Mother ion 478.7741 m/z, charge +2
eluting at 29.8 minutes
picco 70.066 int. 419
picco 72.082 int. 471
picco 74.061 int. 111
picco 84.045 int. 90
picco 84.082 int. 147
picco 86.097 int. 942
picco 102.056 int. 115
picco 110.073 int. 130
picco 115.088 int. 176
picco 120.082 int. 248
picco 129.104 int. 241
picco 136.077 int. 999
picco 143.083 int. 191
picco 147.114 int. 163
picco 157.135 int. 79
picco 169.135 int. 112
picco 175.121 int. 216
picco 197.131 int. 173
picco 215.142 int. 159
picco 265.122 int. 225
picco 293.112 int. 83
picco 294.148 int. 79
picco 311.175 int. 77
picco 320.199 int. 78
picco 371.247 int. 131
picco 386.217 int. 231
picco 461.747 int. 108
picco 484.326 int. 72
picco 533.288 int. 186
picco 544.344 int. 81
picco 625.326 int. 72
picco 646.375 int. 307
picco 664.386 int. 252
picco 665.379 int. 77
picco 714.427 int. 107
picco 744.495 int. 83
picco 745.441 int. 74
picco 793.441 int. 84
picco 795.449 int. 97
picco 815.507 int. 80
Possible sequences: {"NPVLFPNR": "very strong, 99%"}
Modifications: none | Molecular formula: C44H69N13O11 | Precursor error: +10.1 ppm | Explained intensity: 46% | Bonds covered: 5 of 7 | Observed mass: 955.534 Da | Order not fixed by the main ion series: N1-P2, P6-N7
Fragment annotation: immonium P 70.07; immonium V 72.08; immonium L/I 86.10; immonium F 120.08; int(PV-CO) 169.14; y1 175.12; int(PV) 197.13; b3-NH3 294.15; b3 311.18; y3 386.22; y4 533.29; y5 646.38; y6 745.44

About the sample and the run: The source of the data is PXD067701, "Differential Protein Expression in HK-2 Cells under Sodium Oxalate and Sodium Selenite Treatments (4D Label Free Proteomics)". Source species: Homo sapiens. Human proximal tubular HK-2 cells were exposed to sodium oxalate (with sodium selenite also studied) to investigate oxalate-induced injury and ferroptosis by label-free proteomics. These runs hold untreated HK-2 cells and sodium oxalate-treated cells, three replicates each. Experimental condition: strain: HK-2; material: cells. Digested with trypsin. Run on Q Exactive, fragmented with HCD.